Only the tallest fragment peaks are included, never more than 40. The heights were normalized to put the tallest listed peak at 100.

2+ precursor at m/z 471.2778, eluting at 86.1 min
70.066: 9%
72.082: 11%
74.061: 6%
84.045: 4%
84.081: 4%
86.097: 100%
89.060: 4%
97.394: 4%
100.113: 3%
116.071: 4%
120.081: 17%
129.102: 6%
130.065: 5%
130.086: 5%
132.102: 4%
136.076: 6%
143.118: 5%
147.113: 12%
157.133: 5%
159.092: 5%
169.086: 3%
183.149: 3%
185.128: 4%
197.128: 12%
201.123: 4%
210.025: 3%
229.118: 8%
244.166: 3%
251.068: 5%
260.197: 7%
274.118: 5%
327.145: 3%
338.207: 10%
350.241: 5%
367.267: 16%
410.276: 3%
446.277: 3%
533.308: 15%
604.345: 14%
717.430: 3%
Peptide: (-17.03)-QILASWLK
Probability: 99%
Mods: cyclisation to pyroglutamate on the N-terminus; Formula: C46H72N10O11; Precursor error: +3.0 ppm; Bond coverage: 6 of 7; Precursor neutral mass: 940.541 Da; Stretches of unproven order: Q1-I2
Fragment annotation: a1 at 84.05 | immonium K-NH3 at 84.08 | immonium L/I at 86.10 | y1-H2O at 129.10 | y1-NH3 at 130.09 | y1 at 147.11 | internal LA-CO at 157.13 | immonium W at 159.09 | internal LA at 185.13 | a2 at 197.13 | y2 at 260.20 | internal SW at 274.12 | b3 at 338.21 | y3 at 446.28 | y4 at 533.31 | y5 at 604.35 | y6 at 717.43

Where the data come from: The sample was prepared from Porites lobata. Coral host S9 fraction in 6 M urea, centrifuged to remove zooxanthellae; reduced, alkylated, trypsin-digested; nanoLC C18 (5-35% acetonitrile, 90 min) on Q Exactive, top-20 DDA, triplicate injections, QC every 5th injection. Experimental condition: material: coral fragment; extract: host S9 post-mitochondrial protein fraction, tryptic digest. Proteins were subjected to digestion with trypsin. The instrument in this experiment was Q Exactive; ions were fragmented by HCD.